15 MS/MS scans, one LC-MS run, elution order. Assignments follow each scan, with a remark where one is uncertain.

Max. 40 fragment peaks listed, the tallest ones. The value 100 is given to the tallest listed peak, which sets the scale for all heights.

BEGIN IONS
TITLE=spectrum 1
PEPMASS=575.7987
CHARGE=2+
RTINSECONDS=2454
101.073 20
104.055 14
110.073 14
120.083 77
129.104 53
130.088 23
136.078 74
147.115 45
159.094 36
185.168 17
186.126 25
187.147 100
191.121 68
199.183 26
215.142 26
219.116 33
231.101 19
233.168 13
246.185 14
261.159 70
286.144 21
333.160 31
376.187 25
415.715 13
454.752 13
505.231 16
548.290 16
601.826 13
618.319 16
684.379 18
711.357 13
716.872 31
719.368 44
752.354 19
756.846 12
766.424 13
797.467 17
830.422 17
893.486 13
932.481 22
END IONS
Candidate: AFNVTLEN(deam)NK
Certainty: probable
Next best: AFNVTLENN(deam)K, unlikely
These differ only in where the modification sits.
Modified residues: deamidation on N8
Precursor mass error: +14.1 ppm
Protein: Probable manganese-dependent inorganic pyrophosphatase (ppaC, A0AAW8RHB5)
Location: 273-282
Taxon: Carnobacterium divergens
Peak labels for the leading candidate:
147.115: y1
261.159: y2
376.187: y3
505.231: y4
618.319: y5
719.368: y6
932.481: y8
219.116: b2
333.160: b3
129.104: y1-H2O
130.088: y1-NH3
191.121: a2
187.147: int TL-CO
215.142: int TL
120.083: immonium F

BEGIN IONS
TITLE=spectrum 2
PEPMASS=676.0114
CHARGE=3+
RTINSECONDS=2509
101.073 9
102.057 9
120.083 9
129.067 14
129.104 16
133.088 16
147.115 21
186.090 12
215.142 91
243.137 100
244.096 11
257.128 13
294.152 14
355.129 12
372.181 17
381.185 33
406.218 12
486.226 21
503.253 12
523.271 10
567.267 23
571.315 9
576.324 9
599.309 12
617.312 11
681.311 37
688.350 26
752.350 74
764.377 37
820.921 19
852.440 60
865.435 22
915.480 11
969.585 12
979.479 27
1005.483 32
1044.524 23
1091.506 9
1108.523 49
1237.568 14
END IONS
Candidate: AGAGQIGAGTVHPPVEC(cam)FEK via the M+1 peak
Certainty: probable
Modified residues: carbamidomethylation on C17
Peak labels:
147.115: y1
1005.483: y8
764.377: y14(2+)
820.921: y15(2+)
129.067: b2
257.128: b4
129.104: y1-H2O
599.309: b14-NH3(2+)
101.073: a2
102.057: immonium E
120.083: immonium F

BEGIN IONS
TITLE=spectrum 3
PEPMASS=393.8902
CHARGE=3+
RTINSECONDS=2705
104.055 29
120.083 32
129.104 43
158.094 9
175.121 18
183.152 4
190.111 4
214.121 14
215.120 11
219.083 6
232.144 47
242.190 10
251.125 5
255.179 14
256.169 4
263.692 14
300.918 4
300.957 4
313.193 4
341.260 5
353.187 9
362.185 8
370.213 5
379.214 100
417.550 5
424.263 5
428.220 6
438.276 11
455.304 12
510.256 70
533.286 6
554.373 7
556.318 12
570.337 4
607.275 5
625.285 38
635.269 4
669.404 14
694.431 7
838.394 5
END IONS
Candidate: LKVNVDMFGR via the M+1 peak
Certainty: confident
Modified residues: none
Protein: Transcription termination/antitermination protein NusG (nusG, A0AAW8RAJ9)
Location: 159-168
Taxon: Carnobacterium divergens
Peak labels:
175.121: y1
232.144: y2
379.214: y3
190.111: y3(2+)
510.256: y4
625.285: y5
838.394: y7
533.286: y9(2+)
242.190: b2
341.260: b3
455.304: b4
554.373: b5
669.404: b6
158.094: y1-NH3
215.120: y2-NH3
362.185: y3-NH3
607.275: y5-H2O
438.276: b4-NH3
214.121: int VN
313.193: int VNV
428.220: int VNVD
104.055: immonium M
120.083: immonium F

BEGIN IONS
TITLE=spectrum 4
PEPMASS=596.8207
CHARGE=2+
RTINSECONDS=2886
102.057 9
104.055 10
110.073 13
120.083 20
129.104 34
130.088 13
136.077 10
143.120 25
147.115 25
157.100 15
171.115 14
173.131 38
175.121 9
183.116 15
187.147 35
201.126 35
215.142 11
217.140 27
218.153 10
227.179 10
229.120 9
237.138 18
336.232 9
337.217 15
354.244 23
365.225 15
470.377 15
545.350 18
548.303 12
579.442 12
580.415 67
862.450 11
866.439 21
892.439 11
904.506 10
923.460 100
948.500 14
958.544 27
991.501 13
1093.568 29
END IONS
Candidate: VGIGGDDTLFAK
Certainty: confident
Modified residues: none
Precursor mass error: +11.1 ppm
Peak labels:
147.115: y1
218.153: y2
365.225: y3
866.439: y8
923.460: y9
1093.568: y11
157.100: b2
130.088: y1-NH3
201.126: y2-NH3
129.104: a2
120.083: immonium F

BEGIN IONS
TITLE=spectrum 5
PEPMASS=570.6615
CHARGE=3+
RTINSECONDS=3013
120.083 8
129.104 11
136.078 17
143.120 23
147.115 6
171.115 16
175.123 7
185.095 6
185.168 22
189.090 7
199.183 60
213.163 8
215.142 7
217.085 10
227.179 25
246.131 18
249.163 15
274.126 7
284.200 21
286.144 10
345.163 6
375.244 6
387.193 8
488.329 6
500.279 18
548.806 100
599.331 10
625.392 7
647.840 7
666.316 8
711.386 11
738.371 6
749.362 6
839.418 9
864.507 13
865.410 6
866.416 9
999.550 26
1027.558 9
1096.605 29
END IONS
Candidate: ILGIDTPPNYHIISR via the M+1 peak
Certainty: probable
Modified residues: none
Protein: Coproporphyrinogen III oxidase (hemG, A0A7Z8CYB0)
Location: 387-401
Taxon: Carnobacterium divergens
Peak labels:
175.123: y1
375.244: y3
488.329: y4
625.392: y5
999.550: y8
500.279: y8(2+)
1096.605: y9
548.806: y9(2+)
599.331: y10(2+)
227.179: b2
284.200: b3
647.840: y11-H2O(2+)
199.183: a2
143.120: int LG-CO
171.115: int LG
189.090: int DT-CO
217.085: int DT
286.144: int GID
387.193: int GIDT
136.078: immonium Y

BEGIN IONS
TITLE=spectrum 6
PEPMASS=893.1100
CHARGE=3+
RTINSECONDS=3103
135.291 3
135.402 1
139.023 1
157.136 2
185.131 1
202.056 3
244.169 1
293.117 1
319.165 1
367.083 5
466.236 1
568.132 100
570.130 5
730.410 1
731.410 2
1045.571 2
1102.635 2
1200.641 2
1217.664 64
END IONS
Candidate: AIMNLGIHPNYQTSGGGSDANIFN(deam)GK
Certainty: unlikely
Peak labels:
319.165: y3
466.236: y4
185.131: b2
157.136: a2

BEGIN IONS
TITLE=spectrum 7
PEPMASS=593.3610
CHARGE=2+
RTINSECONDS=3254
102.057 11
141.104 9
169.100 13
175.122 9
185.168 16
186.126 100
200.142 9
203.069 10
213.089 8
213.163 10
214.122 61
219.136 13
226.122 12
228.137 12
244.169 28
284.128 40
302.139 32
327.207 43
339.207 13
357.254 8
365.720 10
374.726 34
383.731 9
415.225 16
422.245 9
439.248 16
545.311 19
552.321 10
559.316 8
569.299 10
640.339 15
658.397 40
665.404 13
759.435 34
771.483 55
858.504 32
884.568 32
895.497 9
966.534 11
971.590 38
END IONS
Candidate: NVLVSLSDLPK via the M+1 peak
Certainty: confident
Modified residues: none
Protein: Putative gluconeogenesis factor (CKN69_00490, A0A5F0MHS6)
Location: 65-75
Taxon: Carnobacterium divergens
Peak labels:
244.169: y2
357.254: y3
559.316: y5
759.435: y7
858.504: y8
971.590: y9
214.122: b2
327.207: b3
186.126: a2
185.168: int VL-CO
203.069: int SD
213.163: int VL

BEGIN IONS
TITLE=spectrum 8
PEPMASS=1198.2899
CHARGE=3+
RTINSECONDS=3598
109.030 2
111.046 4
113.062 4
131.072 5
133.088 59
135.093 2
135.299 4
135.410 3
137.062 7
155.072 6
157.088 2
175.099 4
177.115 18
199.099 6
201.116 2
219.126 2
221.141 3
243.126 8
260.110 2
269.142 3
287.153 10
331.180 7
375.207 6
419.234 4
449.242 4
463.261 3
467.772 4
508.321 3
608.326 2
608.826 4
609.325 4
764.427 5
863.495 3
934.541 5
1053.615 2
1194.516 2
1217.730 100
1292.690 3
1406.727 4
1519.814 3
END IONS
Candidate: MAGFGEEETEIKPGMPVGLVINSDNLVTTINTSK via the M+1 peak
Certainty: possible
Peak labels:
449.242: y4
764.427: y7
863.495: y8
1292.690: y12
1406.727: y13
1519.814: y14
260.110: b3
1194.516: b11

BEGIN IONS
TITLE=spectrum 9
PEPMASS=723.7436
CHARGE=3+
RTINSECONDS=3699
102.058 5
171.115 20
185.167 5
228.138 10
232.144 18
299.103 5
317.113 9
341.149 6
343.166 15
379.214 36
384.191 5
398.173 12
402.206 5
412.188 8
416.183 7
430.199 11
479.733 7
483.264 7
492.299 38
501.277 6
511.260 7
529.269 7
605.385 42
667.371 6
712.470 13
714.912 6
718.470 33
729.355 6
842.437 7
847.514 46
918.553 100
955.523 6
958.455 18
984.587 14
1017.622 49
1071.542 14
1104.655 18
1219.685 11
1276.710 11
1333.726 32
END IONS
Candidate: MLFHSVNELIGNTPLLEIK via the M+1 peak
Certainty: probable
Modified residues: none
Peak labels:
712.470: y6
984.587: y9
529.269: b4
958.455: b8
479.733: b8(2+)
1071.542: b9
511.260: b4-H2O
102.058: immonium E

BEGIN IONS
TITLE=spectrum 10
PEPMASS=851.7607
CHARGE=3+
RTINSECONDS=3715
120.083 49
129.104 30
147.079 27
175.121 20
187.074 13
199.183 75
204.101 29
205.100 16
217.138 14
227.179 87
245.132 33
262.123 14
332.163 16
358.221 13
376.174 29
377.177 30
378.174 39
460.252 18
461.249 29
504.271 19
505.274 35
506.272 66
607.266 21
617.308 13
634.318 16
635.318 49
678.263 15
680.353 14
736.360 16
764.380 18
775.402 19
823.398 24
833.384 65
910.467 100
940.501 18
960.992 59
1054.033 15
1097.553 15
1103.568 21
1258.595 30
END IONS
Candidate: FGGPSWTPFGETGKYFLNLYDR via the M+1 peak
Certainty: probable
Modified residues: none
Protein: Alpha,alpha-phosphotrehalase (treC, A0A7Z8D0K5)
Location: 142-163
Taxon: Carnobacterium divergens
Peak labels:
175.121: y1
680.353: y5
940.501: y7
1103.568: y8
910.467: y15(2+)
960.992: y16(2+)
1054.033: y17(2+)
1097.553: y18(2+)
205.100: b2
262.123: b3
332.163: y5-NH3(2+)
120.083: immonium F

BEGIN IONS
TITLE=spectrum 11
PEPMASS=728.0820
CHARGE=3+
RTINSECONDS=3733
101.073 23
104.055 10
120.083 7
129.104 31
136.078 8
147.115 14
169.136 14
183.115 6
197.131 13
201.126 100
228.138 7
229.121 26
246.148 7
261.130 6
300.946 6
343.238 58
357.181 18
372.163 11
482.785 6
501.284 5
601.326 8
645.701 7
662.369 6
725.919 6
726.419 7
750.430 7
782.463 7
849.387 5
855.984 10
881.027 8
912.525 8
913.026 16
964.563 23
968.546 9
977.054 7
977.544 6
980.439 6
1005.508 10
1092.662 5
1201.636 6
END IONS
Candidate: DLQLM(ox)INLMKPTYFIPVK via the M+2 peak
Certainty: confident
Modified residues: oxidation on M5
Protein: Ribonuclease J (rnj, A0A4R9CHE4)
Location: 370-387
Taxon: Carnobacterium divergens
Peak labels:
147.115: y1
343.238: y3
964.563: y8
482.785: y8(2+)
1092.662: y9
725.919: y12(2+)
782.463: y13(2+)
855.984: y14(2+)
912.525: y15(2+)
229.121: b2
357.181: b3
129.104: y1-H2O
201.126: a2
169.136: int PV-CO
197.131: int PV
228.138: int IN
261.130: int LM(ox)
101.073: immonium Q
104.055: immonium M
120.083: immonium F
136.078: immonium Y
726.419: y12(2+) M+1
913.026: y15(2+) M+1

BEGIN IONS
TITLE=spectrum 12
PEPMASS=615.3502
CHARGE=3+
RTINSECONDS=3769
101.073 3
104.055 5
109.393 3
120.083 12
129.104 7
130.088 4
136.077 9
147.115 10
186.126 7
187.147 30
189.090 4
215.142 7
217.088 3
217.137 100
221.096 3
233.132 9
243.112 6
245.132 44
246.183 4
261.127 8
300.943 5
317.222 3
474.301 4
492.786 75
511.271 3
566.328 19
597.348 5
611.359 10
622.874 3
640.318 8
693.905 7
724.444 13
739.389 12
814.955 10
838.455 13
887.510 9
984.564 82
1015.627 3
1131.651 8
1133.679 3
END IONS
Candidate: TLNQAEALESILKDLGK via the M+1 peak
Certainty: possible
Peak labels:
147.115: y1
317.222: y3
693.905: y13(2+)
814.955: y15(2+)
215.142: b2
129.104: y1-H2O
130.088: y1-NH3
186.126: y2-H2O
187.147: a2
101.073: immonium Q

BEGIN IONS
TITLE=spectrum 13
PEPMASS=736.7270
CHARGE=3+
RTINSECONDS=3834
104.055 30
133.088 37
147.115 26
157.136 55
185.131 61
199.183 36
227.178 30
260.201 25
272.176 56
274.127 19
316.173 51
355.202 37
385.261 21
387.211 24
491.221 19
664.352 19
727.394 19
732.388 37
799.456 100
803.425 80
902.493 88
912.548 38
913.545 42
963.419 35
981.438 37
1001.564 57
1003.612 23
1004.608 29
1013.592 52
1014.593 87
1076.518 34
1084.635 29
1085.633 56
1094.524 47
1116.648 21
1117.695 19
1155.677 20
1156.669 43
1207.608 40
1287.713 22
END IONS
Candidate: N(deam)HLNEIGDSLLVVADDEIIK
Certainty: possible
Next best: NHLN(deam)EIGDSLLVVADDEIIK, unlikely
These differ only in where the modification sits.
Peak labels for the leading candidate:
147.115: y1
260.201: y2
732.388: y6
803.425: y7
902.493: y8
1001.564: y9
981.438: b9
491.221: b9(2+)
1094.524: b10
1207.608: b11
963.419: b9-H2O
1076.518: b10-H2O

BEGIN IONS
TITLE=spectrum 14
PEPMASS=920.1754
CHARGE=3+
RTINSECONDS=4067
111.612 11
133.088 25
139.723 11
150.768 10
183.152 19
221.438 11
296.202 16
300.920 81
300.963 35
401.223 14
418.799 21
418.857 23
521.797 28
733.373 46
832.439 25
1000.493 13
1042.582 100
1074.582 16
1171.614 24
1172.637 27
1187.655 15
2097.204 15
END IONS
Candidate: EKGFMSVPVVLVEGIEPIVGFQPER via the M+2 peak
Certainty: probable
Modified residues: none
Protein: NrdH-redoxin (CKN69_03925, A0A2R7ZU28)
Location: 46-70
Taxon: Carnobacterium divergens
Peak labels:
401.223: y3
733.373: y6
832.439: y7
1042.582: y9
521.797: y9(2+)
1171.614: y10
1074.582: b10
1187.655: b11
296.202: int VPV

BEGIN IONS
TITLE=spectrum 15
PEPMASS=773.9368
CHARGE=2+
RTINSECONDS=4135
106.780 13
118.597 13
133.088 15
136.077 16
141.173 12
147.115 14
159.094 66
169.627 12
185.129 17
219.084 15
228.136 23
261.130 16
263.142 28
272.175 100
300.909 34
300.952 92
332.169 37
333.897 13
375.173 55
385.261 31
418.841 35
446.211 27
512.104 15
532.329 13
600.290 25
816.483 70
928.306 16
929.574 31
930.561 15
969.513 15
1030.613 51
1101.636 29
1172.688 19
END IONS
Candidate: (carb)-AIM(ox)AATLGNLFIPR
Certainty: probable
Modified residues: carbamylation on the N-terminus and oxidation on M3
Precursor mass error: +16.4 ppm
Peak labels:
272.175: y2
385.261: y3
532.329: y4
816.483: y7
929.574: y8
1030.613: y9
1172.688: y11
228.136: b2
375.173: b3
446.211: b4
600.290: b6-H2O
261.130: int IM(ox)
332.169: int IM(ox)A

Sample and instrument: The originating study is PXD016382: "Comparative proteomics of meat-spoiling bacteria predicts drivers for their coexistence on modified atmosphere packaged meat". Digested with trypsin. Instrument: Q Exactive HF-X (fragmentation by HCD).